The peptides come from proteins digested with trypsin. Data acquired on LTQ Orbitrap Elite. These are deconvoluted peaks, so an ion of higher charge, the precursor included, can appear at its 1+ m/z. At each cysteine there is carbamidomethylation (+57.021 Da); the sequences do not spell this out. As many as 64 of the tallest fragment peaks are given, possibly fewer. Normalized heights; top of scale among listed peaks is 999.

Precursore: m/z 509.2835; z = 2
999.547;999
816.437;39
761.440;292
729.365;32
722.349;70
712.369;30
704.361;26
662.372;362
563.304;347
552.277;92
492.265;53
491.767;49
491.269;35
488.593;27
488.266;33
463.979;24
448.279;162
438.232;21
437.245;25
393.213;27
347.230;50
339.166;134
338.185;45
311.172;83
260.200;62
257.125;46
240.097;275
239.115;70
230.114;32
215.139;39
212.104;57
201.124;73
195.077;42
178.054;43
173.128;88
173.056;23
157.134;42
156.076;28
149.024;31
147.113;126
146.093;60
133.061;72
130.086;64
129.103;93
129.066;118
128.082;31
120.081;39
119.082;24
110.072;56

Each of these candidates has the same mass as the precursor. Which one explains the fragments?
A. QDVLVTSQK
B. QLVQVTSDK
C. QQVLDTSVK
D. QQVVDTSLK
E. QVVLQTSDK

D
Matching the b and y ions to the spectrum gives 1 for A, 1 for B, 4 for C, 8 for D and 1 for E.

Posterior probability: 0.99
Interpreted peaks: 129.103 (y1-18); 130.086 (y1-17); 147.113 (y1); 173.128 (internal SL-28); 201.124 (internal SL); 239.115 (b2-18); 240.097 (b2-17); 257.125 (b2); 260.200 (y2); 338.185 (b3-18); 339.166 (b3-17); 347.230 (y3); 438.232 (b4-17); 448.279 (y4); 552.277 (b5-18); 563.304 (y5); 662.372 (y6); 761.440 (y7)